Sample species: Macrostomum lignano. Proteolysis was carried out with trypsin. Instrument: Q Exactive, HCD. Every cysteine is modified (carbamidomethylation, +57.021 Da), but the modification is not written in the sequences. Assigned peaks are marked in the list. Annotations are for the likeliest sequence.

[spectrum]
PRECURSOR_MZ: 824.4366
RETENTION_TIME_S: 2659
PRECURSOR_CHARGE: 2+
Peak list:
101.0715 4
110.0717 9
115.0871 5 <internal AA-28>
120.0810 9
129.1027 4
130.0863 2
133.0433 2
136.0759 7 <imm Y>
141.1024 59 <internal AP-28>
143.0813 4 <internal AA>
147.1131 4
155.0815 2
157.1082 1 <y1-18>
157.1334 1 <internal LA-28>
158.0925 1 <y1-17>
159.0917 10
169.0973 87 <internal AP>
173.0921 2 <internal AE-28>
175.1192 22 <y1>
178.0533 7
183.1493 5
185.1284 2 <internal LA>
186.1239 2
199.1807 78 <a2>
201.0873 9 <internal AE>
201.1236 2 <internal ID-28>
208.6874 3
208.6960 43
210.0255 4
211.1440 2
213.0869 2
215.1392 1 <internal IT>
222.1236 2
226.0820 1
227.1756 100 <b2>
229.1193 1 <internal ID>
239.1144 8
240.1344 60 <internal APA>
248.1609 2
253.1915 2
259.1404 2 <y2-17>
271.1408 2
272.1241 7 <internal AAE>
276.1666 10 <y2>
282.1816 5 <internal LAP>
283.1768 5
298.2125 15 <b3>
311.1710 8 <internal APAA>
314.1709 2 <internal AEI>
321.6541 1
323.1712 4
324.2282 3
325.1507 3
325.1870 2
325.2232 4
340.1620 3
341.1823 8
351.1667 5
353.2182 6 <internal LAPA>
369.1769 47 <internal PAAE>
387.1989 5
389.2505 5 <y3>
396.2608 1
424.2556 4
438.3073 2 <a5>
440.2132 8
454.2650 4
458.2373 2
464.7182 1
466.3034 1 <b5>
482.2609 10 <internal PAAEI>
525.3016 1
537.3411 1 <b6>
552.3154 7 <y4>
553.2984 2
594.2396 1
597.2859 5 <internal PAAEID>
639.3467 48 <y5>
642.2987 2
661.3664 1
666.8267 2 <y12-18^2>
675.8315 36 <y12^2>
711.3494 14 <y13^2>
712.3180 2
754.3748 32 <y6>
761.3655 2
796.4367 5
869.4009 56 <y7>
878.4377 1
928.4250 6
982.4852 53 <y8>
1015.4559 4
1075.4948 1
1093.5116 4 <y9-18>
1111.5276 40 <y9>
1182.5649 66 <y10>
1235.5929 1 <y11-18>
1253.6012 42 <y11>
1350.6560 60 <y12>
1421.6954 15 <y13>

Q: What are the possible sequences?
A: ILAPAAEIDDSYITR
Match probability: 99%